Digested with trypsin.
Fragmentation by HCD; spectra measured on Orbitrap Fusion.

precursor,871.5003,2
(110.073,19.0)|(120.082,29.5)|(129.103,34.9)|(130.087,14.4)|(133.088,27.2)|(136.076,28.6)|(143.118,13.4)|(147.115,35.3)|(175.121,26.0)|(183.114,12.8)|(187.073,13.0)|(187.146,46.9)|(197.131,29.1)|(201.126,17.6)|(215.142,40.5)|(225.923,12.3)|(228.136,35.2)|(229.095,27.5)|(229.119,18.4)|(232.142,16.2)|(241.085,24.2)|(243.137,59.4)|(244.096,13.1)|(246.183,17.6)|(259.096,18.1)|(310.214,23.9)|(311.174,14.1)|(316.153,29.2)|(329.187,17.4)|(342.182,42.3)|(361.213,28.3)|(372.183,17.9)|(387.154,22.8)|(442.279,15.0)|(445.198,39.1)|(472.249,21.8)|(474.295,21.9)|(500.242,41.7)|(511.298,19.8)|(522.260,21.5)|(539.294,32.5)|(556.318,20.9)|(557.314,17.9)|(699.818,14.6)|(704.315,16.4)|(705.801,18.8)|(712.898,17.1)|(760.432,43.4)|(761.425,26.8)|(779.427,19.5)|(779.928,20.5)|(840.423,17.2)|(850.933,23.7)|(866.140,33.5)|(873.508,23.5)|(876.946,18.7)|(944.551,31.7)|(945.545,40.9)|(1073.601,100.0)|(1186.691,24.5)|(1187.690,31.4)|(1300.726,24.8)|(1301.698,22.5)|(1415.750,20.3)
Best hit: LTLNNIEALTNAIDVK, probability 99%
Modifications: none; Elemental formula: C76H132N20O26; Intensity explained: 43%; Bonds covered: 11 of 15; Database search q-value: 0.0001; Observed mass: 1740.986 Da; Residues whose order the peaks leave open: L1-T2, L3-N4, T10-A12
Ion assignments: y10 at 1073.601 | a2 at 187.146 | y7 at 760.432 | LNN internal at 342.182 | b2 at 215.142 | y1 at 147.115 | y1-H2O at 129.103 | b5-NH3 at 539.294 | y9 at 944.551 | y11 isotope at 1187.690 | b2-H2O at 197.131 | y3 at 361.213 | y12 at 1300.726 | y11 at 1186.691 | b3-H2O at 310.214 | y8 at 873.508 | y4 at 474.295 | b5 at 556.318 | y2 at 246.183 | TLN internal at 329.187 | b4 at 442.279 | y1-NH3 at 130.087 | TLN-H2O internal at 311.174